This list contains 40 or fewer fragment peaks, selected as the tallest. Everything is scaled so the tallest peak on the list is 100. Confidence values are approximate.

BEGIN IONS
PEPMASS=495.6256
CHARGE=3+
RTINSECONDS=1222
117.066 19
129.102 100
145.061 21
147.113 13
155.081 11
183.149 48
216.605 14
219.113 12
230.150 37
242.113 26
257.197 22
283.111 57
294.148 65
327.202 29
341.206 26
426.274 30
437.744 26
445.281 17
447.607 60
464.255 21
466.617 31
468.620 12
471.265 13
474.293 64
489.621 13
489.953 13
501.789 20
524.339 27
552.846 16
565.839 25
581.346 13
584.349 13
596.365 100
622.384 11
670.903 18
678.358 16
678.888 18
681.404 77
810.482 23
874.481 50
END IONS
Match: SGPIKKPVLRDM(ox)K, 99%
Elemental formula: C65H117N19O18S
Monoisotopic mass: 1483.8545 Da
Precursor error: +0.3 ppm
Explained intensity: 61%
Cleavages seen: 9 of 12
Source protein: Protein PRRC2C (Prrc2c, Q3TLH4)
Residues: 988-1000
Neutral mass: 1483.855 Da
Residues the ladder does not order: P7-V8, L9-D11
Fragment ions:
b11 2+	596.365
y1-H2O	129.102
y2	294.148
precursor-CH4SO 3+	474.293
y11 3+	447.607
y7	874.481
y2-CH4SO	230.150
y12 3+	466.617
y7 2+	437.744
b3	242.113
y9 2+	565.839
y7-CH4SO	810.482
b2	145.061
y8 2+	501.789
a2	117.066
y11 2+	670.903
y5	678.358
y1	147.113
precursor-NH3 3+	489.953
precursor-H2O 3+	489.621
y10 2+	622.384

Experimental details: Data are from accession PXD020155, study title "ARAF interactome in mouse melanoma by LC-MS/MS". The sample was prepared from Mus musculus. The sample: strain: NRAS-mutated mouse melanoma cells; material: cultured melanoma cells; medium: HAM F-12 with 10% fetal bovine serum; extract: anti-ARAF immunoprecipitation, on-bead tryptic digest. Digestion of the proteins employed trypsin. Instrument used: Q Exactive HF-X. Fragmentation used: HCD.